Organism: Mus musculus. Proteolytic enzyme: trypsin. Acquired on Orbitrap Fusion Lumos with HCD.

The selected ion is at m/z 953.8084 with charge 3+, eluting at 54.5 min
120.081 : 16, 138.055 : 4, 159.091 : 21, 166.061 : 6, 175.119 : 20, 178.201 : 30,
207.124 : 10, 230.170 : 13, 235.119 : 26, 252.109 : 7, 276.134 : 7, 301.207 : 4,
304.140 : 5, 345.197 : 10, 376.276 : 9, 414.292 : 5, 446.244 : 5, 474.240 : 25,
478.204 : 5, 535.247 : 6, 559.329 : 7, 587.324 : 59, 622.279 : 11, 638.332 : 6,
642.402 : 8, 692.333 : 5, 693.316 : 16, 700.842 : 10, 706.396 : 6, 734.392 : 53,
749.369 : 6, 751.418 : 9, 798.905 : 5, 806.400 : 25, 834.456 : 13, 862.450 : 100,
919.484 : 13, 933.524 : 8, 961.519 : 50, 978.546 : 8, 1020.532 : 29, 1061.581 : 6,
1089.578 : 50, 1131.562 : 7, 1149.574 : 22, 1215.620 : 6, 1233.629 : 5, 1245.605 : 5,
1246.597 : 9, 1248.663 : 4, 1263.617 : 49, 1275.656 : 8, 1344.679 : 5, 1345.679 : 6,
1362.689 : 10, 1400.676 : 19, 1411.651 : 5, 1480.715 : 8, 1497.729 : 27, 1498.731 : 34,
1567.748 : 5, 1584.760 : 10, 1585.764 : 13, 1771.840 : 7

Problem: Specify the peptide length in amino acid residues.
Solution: It contains 23 residues.

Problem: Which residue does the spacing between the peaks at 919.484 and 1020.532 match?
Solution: The residue mass of threonine (T) is 101.048, which matches the gap of 101.048.

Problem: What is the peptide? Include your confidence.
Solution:
- (tmt)-DEIFQVQWSPHNETILASSGTDR, near certain

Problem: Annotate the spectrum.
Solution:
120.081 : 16 imm(F), 138.055 : 4 ?, 159.091 : 21 imm(W), 166.061 : 6 ?, 175.119 : 20 y1, 178.201 : 30 ?,
207.124 : 10 int(PH-CO), 230.170 : 13 tag ion, 235.119 : 26 int(PH), 252.109 : 7 int(HN), 276.134 : 7 int(FQ), 301.207 : 4 ?,
304.140 : 5 ?, 345.197 : 10 b1, 376.276 : 9 ?, 414.292 : 5 ?, 446.244 : 5 a2, 474.240 : 25 b2,
478.204 : 5 int(PHNE), 535.247 : 6 y5, 559.329 : 7 a3, 587.324 : 59 b3, 622.279 : 11 y6, 638.332 : 6 ?,
642.402 : 8 ?, 692.333 : 5 y13-NH3^2+, 693.316 : 16 y7, 700.842 : 10 y13^2+, 706.396 : 6 a4, 734.392 : 53 b4,
749.369 : 6 y14^2+, 751.418 : 9 ?, 798.905 : 5 b11^2+, 806.400 : 25 y8, 834.456 : 13 a5, 862.450 : 100 b5,
919.484 : 13 y9, 933.524 : 8 a6, 961.519 : 50 b6, 978.546 : 8 ?, 1020.532 : 29 y10, 1061.581 : 6 a7,
1089.578 : 50 b7, 1131.562 : 7 y11-H2O, 1149.574 : 22 y11, 1215.620 : 6 ?, 1233.629 : 5 ?, 1245.605 : 5 y12-H2O,
1246.597 : 9 y12-NH3, 1248.663 : 4 ?, 1263.617 : 49 y12, 1275.656 : 8 b8, 1344.679 : 5 b9-H2O, 1345.679 : 6 b9-H2O 13C,
1362.689 : 10 b9, 1400.676 : 19 y13, 1411.651 : 5 ?, 1480.715 : 8 y14-NH3, 1497.729 : 27 y14, 1498.731 : 34 y14 13C,
1567.748 : 5 y15-NH3, 1584.760 : 10 y15, 1585.764 : 13 y15 13C, 1771.840 : 7 ?

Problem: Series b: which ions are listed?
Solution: b1, b2, b3, b4, b5, b6, b7, b8, b9 and b11.